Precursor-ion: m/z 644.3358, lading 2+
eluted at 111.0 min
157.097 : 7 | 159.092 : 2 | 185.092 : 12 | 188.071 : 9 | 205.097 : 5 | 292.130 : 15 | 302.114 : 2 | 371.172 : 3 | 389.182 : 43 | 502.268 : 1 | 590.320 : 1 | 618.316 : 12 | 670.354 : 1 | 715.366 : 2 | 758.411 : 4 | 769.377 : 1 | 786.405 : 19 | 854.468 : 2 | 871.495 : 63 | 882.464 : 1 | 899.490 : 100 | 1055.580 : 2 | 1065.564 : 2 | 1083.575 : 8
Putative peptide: RWFQPAIPSW (99%)
Molecular formula: C64H86N16O13
Share of listed intensity explained: 96%
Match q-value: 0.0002
Organism: Homo sapiens
Measured neutral mass: 1286.657 Da
Order taken from the database: R1-Q4
Interpreted peaks:
  205.097 y_1
  292.130 y_2
  389.182 y_3
  502.268 y_4
  670.354 y_6
  618.316 b_4
  715.366 b_5
  786.405 b_6
  899.490 b_7
  1083.575 b_9
  371.172 y_3-H2O
  769.377 b_6-NH3
  882.464 b_7-NH3
  1065.564 b_9-H2O
  590.320 a_4
  758.411 a_6
  871.495 a_7
  1055.580 a_9
  157.097 PS-CO internal
  185.092 PS internal
  159.092 imm(W)

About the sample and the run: The sample material stems from Homo sapiens. These peptides were analyzed without prior protease digestion. MS/MS acquired on Orbitrap Ascend.